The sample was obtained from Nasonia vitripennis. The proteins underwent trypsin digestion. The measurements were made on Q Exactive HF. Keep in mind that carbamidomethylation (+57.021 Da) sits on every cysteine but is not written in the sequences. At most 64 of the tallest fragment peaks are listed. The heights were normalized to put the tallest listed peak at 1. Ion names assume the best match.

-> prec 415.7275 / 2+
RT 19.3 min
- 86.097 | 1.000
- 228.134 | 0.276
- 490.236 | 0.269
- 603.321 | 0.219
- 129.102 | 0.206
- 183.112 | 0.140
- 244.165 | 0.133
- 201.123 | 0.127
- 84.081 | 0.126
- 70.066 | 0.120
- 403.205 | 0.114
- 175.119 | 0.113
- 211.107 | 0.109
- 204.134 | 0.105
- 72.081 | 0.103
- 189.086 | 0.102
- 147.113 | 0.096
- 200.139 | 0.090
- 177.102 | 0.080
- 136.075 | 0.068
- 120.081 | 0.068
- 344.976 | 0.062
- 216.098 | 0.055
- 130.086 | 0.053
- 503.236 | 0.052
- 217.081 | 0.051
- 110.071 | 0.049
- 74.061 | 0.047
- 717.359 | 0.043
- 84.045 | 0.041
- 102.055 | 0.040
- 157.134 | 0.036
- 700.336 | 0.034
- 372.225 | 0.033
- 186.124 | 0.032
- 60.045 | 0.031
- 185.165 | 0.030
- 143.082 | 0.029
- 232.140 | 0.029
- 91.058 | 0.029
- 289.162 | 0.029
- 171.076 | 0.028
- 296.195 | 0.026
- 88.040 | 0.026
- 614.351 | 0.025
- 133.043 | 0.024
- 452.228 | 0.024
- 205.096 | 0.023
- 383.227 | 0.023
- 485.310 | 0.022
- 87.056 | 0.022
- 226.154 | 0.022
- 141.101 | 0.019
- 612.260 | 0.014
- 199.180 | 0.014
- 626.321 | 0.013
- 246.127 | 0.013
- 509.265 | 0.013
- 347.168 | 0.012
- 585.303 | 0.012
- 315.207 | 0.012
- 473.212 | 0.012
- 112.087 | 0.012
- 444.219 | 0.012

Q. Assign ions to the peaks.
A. y1 175.119, y2 289.162, y3 403.205, y4 490.236, y5 603.321, y6 717.359, b2 228.134, y4-NH3 473.212, y6-NH3 700.336, b2-NH3 211.107, a2 200.139, int(LS-H2O) 183.112, int(LS) 201.123, Imm-S 60.045, Imm-L/I 86.097, Imm-N 87.056, Imm-R-NH3 112.087

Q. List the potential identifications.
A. LNLSNNR (very high, 99%)

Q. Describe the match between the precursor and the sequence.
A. Calculated m/z 415.7276 implies an error of -0.2 ppm.

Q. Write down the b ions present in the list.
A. b2.

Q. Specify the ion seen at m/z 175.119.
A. mz=175.119; ion=y1; description=the last residue (R), charge 1+